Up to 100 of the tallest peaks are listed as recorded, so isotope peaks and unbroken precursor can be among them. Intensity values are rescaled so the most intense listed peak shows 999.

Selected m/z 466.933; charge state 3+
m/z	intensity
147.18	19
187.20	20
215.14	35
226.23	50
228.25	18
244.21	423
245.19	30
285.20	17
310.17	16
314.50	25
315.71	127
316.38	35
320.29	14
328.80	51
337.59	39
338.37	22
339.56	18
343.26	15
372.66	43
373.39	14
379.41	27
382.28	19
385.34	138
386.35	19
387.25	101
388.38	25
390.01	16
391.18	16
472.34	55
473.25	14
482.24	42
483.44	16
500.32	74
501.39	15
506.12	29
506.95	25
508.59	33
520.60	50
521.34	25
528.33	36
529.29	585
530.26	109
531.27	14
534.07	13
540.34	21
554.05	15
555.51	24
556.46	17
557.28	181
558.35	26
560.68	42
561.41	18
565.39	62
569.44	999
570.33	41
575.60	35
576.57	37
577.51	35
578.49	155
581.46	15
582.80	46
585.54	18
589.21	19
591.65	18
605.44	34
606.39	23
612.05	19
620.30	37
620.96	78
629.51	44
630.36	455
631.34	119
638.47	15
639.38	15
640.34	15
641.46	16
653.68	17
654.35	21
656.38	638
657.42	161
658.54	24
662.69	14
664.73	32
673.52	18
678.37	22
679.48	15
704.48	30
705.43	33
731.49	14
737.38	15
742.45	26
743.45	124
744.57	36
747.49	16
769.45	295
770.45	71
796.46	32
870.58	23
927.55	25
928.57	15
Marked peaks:
244.21	y2
315.71	y6^2+
328.80	b6^2+
385.34	b7^2+
472.34	y4
473.25	y4 iso1
529.29	y5
530.26	y5 iso1
557.28	b5
558.35	b5 iso1
569.44	b11-H2O^2+
578.49	b11^2+
630.36	y6
631.34	y6 iso1
656.38	b6
657.42	b6 iso1
743.45	y7
744.57	y7 iso1
769.45	b7
770.45	b7 iso1
870.58	b8
927.55	b9
928.57	b9 iso1
Call: KGEELVITGIDPK
Est. probability: 0.99
PTMs: none | Chemical formula: C62H107N15O21 | Monoisotopic mass: 1397.7766 Da | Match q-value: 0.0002 | From protein: McpB (mcpB, Q6URI6) | Location: 274-286 | Protein's organism: Bdellovibrio bacteriovorus | Residues whose order the peaks leave open: K1-L5, I10-D11, P12-K13

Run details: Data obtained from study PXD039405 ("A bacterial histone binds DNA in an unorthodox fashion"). Conditions of this sample: organism: Bdellovibrio bacteriovorus; material: cells; extract: sucrose gradient top fraction (soluble cytosolic proteins); method: LTQ Orbitrap Velos, CID, 120 min stepped gradient. Protein cleavage by trypsin. The peptide ions were fragmented by CID. MS2 resolution: low (0.5 m/z tolerance).